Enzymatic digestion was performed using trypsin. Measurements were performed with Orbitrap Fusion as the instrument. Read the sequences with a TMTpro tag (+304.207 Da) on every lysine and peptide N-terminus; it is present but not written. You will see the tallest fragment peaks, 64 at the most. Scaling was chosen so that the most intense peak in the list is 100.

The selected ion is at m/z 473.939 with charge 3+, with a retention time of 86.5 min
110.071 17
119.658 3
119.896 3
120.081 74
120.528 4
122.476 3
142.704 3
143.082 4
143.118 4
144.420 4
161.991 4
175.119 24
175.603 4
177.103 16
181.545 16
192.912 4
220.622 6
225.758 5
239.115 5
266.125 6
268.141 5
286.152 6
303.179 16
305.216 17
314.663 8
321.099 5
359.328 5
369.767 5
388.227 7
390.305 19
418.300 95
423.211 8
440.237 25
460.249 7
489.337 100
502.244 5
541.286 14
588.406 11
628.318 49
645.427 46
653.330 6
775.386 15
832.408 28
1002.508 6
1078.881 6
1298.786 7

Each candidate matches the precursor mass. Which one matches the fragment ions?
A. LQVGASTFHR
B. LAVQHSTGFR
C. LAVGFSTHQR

Which one? C, LAVGFSTHQR.

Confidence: 99%
Peak assignments:
  175.119 y1
  303.179 y2
  440.237 y3
  220.622 y3^2+
  541.286 y4
  628.318 y5
  314.663 y5^2+
  775.386 y6
  832.408 y7
  1002.508 y9
  418.300 b1
  489.337 b2
  588.406 b3
  645.427 b4
  286.152 y2-NH3
  423.211 y3-NH3
  390.305 a1
  239.115 int. TH
  266.125 int. HQ
  110.071 immonium H
  120.081 immonium F
  305.216 whole tag